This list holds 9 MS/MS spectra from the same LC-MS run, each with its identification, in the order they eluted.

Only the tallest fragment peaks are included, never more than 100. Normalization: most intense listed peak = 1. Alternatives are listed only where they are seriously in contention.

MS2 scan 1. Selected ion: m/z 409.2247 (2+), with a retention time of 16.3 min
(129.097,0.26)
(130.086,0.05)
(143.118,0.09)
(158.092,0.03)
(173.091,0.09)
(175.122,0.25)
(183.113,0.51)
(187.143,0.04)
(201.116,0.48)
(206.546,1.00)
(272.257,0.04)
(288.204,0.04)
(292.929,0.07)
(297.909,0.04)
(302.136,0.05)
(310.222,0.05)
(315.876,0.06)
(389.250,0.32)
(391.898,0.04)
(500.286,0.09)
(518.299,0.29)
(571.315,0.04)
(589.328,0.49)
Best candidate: EVAETIR (secure)
Precursor error: +0.9 ppm | Backbone bonds with an ion: 5 of 6 | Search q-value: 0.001 | Taxon: Pyrococcus furiosus | Residues whose order the peaks leave open: E1-V2
Marked peaks:
y1-NH3 158.092
y1 175.122
y2 288.204
internal AET 302.136
y3 389.250
y4-H2O 500.286
y4 518.299
y5-H2O 571.315
y5 589.328

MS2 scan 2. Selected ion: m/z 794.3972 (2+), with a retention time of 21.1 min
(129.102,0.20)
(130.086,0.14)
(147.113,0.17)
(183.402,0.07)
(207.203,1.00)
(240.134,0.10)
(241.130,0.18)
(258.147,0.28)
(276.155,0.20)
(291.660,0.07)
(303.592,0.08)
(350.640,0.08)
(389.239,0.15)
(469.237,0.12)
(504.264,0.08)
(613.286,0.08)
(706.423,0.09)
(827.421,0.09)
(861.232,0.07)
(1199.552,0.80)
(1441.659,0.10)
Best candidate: TRPEELTQEDIEK (secure)
Precursor error: +0.7 ppm | Backbone bonds with an ion: 6 of 12 | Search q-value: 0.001 | Residues whose order the peaks leave open: T1-E5, L6-T7, Q8-E9
Marked peaks:
y1-H2O 129.102
y1-NH3 130.086
y1 147.113
b2-NH3 241.130
y2-H2O 258.147
y2 276.155
y3 389.239
b8-H2O^2+ 469.237
y4 504.264
b5 613.286
b7 827.421
b10 1199.552
b12 1441.659

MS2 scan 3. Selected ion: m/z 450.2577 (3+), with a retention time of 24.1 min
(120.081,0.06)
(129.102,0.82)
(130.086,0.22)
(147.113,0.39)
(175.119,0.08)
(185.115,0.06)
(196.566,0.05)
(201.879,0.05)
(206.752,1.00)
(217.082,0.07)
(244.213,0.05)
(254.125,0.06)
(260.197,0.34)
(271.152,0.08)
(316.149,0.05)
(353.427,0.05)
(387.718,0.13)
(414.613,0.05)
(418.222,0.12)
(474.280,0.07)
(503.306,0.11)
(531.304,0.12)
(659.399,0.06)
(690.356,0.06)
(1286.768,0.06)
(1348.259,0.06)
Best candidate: NRFLKDTVDIK (secure)
Precursor error: +0.2 ppm | Backbone bonds with an ion: 7 of 10 | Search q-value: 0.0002 | Taxon: Pyrococcus furiosus | Residues whose order the peaks leave open: N1-R2, T7-D9
Marked peaks:
imm. F 120.081
y1-H2O 129.102
y1-NH3 130.086
y1 147.113
b2-NH3 254.125
y2 260.197
b2 271.152
internal DTV 316.149
b6^2+ 387.718
b3 418.222
a4 503.306
b4 531.304
b5 659.399

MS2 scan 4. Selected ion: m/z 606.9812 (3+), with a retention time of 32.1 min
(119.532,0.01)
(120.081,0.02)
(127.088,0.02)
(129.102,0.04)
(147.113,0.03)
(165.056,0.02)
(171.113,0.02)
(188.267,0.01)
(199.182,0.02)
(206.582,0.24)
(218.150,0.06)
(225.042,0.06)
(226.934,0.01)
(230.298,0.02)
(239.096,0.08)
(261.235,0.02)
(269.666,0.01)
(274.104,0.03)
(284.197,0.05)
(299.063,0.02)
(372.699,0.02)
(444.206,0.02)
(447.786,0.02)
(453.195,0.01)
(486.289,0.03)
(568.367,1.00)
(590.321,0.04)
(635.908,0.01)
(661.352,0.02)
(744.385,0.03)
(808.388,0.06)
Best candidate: IGIITDGGGAGVM(ox)ASDAVAK (probable)
Precursor error: +1.3 ppm | Backbone bonds with an ion: 7 of 19 | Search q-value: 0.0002 | Taxon: Pyrococcus furiosus | Residues whose order the peaks leave open: I1-G2, I4-V12, S15-V18
Marked peaks:
y1-H2O 129.102
y1 147.113
b2 171.113
y2 218.150
b3 284.197
y6 590.321
y7 661.352
y8-CH4SO 744.385
y8 808.388

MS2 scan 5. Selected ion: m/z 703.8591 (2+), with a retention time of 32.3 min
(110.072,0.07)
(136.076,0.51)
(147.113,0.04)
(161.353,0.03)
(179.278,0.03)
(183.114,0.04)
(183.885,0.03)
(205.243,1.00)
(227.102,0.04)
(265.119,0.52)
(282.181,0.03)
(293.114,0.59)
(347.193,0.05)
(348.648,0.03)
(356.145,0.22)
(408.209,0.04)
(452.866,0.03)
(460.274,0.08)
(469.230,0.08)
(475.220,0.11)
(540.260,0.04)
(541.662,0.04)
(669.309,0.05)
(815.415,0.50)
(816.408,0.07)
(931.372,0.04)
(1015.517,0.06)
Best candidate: YEVTVPEEIAEK (secure)
Precursor error: +4.2 ppm | Backbone bonds with an ion: 5 of 11 | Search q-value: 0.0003 | Taxon: Pyrococcus furiosus | Residues whose order the peaks leave open: Y1-E2, V3-V5, P6-E8, A10-E11
Marked peaks:
imm. Y 136.076
y1 147.113
internal PE 227.102
a2 265.119
b2 293.114
y3 347.193
internal PEE 356.145
y7^2+ 408.209
y4 460.274
internal PEEI 469.230
b4-H2O 475.220
internal PEEIAE 669.309
y7 815.415

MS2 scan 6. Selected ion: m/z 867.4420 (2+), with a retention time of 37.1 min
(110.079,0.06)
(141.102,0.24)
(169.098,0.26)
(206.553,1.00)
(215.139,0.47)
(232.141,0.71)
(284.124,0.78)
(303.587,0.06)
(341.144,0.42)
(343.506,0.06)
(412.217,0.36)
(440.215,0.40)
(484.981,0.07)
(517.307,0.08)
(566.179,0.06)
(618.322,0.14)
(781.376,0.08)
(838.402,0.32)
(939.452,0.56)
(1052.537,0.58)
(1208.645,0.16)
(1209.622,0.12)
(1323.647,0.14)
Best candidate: ELPADGVITGYGTIDGR (secure)
Precursor error: +3.6 ppm | Backbone bonds with an ion: 8 of 16 | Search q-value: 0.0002 | Taxon: Pyrococcus furiosus | Residues whose order the peaks leave open: E1-A4, G6-V7, G12-D15, G16-R17
Marked peaks:
internal PA-CO 141.102
internal PA 169.098
a2 215.139
y2 232.141
internal PAD 284.124
internal PADG 341.144
internal PADGV 440.215
y6 618.322
y7 781.376
y8 838.402
y9 939.452
y10 1052.537
y12 1208.645
y13 1323.647

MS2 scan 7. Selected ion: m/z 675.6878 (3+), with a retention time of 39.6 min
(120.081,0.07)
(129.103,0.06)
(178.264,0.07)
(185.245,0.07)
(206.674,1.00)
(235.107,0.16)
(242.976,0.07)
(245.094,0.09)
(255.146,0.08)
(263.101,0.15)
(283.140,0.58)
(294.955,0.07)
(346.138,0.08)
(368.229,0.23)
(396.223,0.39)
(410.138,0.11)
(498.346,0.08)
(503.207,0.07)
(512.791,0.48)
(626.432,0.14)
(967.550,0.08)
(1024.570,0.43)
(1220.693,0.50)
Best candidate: DFM(ox)PGGALPVPEGDKIIPR (probable)
Precursor error: +0.7 ppm | Backbone bonds with an ion: 5 of 18 | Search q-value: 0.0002 | Taxon: Pyrococcus furiosus | Residues whose order the peaks leave open: D1-F2, P4-L8, P9-V10, P11-D14, K15-R19
Marked peaks:
imm. F 120.081
a2 235.107
b2-H2O 245.094
y2-NH3 255.146
b2 263.101
internal PGGA 283.140
b3-CH4SO 346.138
y3-NH3 368.229
internal PGGAL 396.223
b3 410.138
y9^2+ 512.791
y5 626.432
y9 1024.570
y11 1220.693

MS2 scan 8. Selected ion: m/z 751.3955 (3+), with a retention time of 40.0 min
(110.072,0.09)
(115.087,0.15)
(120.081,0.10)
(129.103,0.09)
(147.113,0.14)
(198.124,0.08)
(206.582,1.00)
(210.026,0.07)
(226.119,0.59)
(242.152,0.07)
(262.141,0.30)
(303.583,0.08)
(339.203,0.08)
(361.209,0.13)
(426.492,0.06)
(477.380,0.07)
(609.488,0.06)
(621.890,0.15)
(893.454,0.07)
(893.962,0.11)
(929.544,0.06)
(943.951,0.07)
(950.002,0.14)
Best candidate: GAPQLGSLGSGNHFLEVQVVDK (probable)
Precursor error: +2.2 ppm | Backbone bonds with an ion: 6 of 21 | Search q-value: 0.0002 | Taxon: Pyrococcus furiosus | Residues whose order the peaks leave open: G1-P3, G6-V19
Marked peaks:
imm. H 110.072
imm. F 120.081
y1-H2O 129.103
y1 147.113
a3 198.124
b3 226.119
internal QL 242.152
y2 262.141
internal PQL 339.203
y3 361.209
y17^2+ 893.454
y17^2+ isotope 893.962
y18^2+ 950.002

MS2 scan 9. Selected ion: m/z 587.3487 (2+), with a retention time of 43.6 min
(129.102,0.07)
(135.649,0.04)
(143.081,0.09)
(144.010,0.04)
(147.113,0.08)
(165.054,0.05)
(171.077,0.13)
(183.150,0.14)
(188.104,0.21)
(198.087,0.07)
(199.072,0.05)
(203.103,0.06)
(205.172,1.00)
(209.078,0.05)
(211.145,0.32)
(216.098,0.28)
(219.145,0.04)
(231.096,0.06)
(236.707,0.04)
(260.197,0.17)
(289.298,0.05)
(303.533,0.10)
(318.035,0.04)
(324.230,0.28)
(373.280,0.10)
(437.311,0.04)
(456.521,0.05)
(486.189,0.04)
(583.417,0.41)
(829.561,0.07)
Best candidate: NTEFVPIILK (secure)
Precursor error: +2.0 ppm | Backbone bonds with an ion: 6 of 9 | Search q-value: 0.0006 | Taxon: Pyrococcus furiosus | Residues whose order the peaks leave open: N1-T2, F4-V5, P6-I7
Marked peaks:
y1-H2O 129.102
y1 147.113
a2 188.104
b2-H2O 198.087
b2-NH3 199.072
b2 216.098
y2 260.197
internal PII 324.230
y3 373.280
internal PIIL 437.311
y5 583.417
y7 829.561

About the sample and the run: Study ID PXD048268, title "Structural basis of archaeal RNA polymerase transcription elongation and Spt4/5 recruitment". Sample origin: Pyrococcus furiosus. Experimental condition: strain: HisOnly; material: His-tag affinity eluate from cell lysate; genotype: plasmid expressing 6xHis-tag only; treatment: pulldown bait: His-tag only (control); time: 12 hours growth; medium: half-strength SME with yeast extract, peptone, pyruvate; setting: 95 °C, anaerobic. Digestion of the proteins employed trypsin. The instrument in this experiment was Q Exactive HF.